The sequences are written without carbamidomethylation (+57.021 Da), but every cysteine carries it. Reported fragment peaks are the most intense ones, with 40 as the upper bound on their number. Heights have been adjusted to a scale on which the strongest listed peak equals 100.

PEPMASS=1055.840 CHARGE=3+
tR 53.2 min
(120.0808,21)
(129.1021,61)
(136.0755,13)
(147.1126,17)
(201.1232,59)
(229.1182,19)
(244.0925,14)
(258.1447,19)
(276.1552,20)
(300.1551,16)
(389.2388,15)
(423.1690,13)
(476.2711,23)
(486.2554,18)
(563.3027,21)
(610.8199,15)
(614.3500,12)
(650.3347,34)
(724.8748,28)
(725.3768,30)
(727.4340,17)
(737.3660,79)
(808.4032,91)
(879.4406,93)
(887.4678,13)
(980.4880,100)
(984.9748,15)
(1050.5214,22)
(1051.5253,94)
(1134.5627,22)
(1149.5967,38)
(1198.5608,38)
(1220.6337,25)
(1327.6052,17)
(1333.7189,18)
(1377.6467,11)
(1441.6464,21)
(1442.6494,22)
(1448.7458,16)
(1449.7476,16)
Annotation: 147.1126 y1, 276.1552 y2, 389.2388 y3, 476.2711 y4, 563.3027 y5, 650.3347 y6, 737.3660 y7, 808.4032 y8, 879.4406 y9, 980.4880 y10, 1051.5253 y11, 1198.5608 y12, 1327.6052 y13, 1441.6464 y14, 229.1182 b2, 486.2554 b4, 614.3500 b5, 727.4340 b6, 887.4678 b7, 1050.5214 b8, 1149.5967 b9, 1220.6337 b10, 610.8199 b10++, 1333.7189 b11, 1448.7458 b12, 724.8748 b12++, 129.1021 y1-H2O, 258.1447 y2-H2O, 1134.5627 y12-CH4SO, 1377.6467 y14-CH4SO, 201.1232 a2, 244.0925 internal-EN, 300.1551 internal-ALD, 423.1690 internal-CYV, 120.0808 immonium F, 136.0755 immonium Y, 725.3768 b12++ isotope, 1442.6494 y14 isotope, 1449.7476 b12 isotope
Assignment: DIKEKLCYVALDFENEM[+15.9949]ATAASSSSLEK [99%]
Elemental formula: C135H217N33O50S2
Explained intensity: 99%
Bonds covered: 24 of 27
Order not fixed by the main ion series: D1-I2, K3-E4, F13-E14

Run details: The sample was sourced from Homo sapiens. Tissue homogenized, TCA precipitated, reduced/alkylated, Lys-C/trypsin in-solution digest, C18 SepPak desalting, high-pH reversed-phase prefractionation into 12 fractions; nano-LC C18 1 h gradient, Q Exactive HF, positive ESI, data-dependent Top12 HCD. Sample conditions: material: right atrium biopsy; clinical group: mitral valve regurgitation; fraction: 9. Protein cleavage by trypsin. Fragmentation = HCD.